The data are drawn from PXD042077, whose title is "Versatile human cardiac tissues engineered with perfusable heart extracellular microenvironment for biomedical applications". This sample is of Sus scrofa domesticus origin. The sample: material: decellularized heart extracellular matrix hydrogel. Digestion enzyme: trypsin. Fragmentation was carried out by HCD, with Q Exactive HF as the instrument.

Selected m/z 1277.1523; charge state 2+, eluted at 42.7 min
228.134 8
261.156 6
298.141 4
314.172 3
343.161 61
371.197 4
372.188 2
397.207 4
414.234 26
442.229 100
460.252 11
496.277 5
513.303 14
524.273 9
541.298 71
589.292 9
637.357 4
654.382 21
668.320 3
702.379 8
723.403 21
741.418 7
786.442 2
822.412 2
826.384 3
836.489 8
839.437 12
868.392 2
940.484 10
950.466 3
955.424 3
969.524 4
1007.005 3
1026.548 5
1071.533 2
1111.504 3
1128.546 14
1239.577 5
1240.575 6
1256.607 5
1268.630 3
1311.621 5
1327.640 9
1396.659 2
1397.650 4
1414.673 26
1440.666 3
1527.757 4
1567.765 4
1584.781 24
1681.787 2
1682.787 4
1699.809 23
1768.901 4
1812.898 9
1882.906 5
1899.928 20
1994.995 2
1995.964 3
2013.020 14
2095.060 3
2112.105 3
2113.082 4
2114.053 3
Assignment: (+57.02)-IGDVVLSIDGISAQGMTHLEAQNK
Assignment confidence: 75%
Measured neutral mass: 2552.290 Da
Explained peaks: b2 (228.134), y2 (261.156), internal-DVV (314.172), b3 (343.161), y3-NH3 (372.188), a4 (414.234), b4 (442.229), y4 (460.252), a5 (513.303), b5 (541.298), y5 (589.292), b6 (654.382), y6 (702.379), b7-H2O (723.403), b7 (741.418), y7-NH3 (822.412), b8-H2O (836.489), y7 (839.437), y8 (940.484), y18++ (950.466), b9 (969.524), y19++ (1007.005), b10 (1026.548), y9 (1071.533), y10 (1128.546), y11-NH3 (1239.577), y11-NH3 iso1 (1240.575), y11 (1256.607), precursor-NH3++ (1268.630), y12 (1327.640), y13-H2O (1396.659), y13-NH3 (1397.650), y13 (1414.673), y14 (1527.757), y15-NH3 (1567.765), y15 (1584.781), y16-H2O (1681.787), y16-NH3 (1682.787), y16 (1699.809), y17 (1812.898), y18-NH3 (1882.906), y18 (1899.928), y19-H2O (1994.995), y19-NH3 (1995.964), y19 (2013.020), y20-NH3 (2095.060)